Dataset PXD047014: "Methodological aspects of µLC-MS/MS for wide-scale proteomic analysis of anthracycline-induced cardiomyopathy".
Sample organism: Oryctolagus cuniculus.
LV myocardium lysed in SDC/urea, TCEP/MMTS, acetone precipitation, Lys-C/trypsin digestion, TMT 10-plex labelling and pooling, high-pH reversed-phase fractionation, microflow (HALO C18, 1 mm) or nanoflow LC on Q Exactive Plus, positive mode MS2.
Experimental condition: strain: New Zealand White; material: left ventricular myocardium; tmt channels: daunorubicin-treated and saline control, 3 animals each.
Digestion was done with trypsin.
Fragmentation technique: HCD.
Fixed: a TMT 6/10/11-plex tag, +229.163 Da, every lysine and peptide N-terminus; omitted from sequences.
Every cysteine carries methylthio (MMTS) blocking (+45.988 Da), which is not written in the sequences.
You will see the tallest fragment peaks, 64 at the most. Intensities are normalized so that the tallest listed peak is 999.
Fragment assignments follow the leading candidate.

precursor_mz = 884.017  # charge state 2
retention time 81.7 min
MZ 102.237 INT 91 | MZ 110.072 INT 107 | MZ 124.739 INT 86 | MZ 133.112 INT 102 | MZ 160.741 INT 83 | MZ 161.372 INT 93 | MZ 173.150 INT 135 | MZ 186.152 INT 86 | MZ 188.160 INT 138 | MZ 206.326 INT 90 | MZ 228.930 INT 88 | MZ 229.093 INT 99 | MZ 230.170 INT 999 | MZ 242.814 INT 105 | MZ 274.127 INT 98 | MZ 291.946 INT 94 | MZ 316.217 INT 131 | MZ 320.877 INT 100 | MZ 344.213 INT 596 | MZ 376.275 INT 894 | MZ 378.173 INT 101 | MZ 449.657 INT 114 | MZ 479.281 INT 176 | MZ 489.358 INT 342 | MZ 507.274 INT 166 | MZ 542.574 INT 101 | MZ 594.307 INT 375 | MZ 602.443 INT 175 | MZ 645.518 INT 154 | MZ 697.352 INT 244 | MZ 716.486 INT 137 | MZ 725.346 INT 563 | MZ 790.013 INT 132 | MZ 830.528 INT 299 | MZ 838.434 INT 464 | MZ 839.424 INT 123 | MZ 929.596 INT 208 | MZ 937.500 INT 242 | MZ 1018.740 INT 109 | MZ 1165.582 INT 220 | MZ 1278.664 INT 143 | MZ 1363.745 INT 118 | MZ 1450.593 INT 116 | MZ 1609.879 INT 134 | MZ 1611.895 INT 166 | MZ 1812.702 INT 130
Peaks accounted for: internal-NN (229.093); whole tag (230.170); a1 (316.217); b1 (344.213); y1 (376.275); a2 (479.281); y2 (489.358); b2 (507.274); b3 (594.307); y3 (602.443); a4 (697.352); y4 (716.486); b4 (725.346); y5 (830.528); b5 (838.434); y6 (929.596); b6 (937.500); b8 (1165.582); b9 (1278.664)
Best hit: NYSMIVNNLLK (firm)
Calculated mass: 1766.0166 Da
Bond coverage: 10 of 10
Protein: Calcyclin-binding protein (LOC100344315, A0A5F9CF19)
Residues: 125-135
Measured neutral mass: 1766.019 Da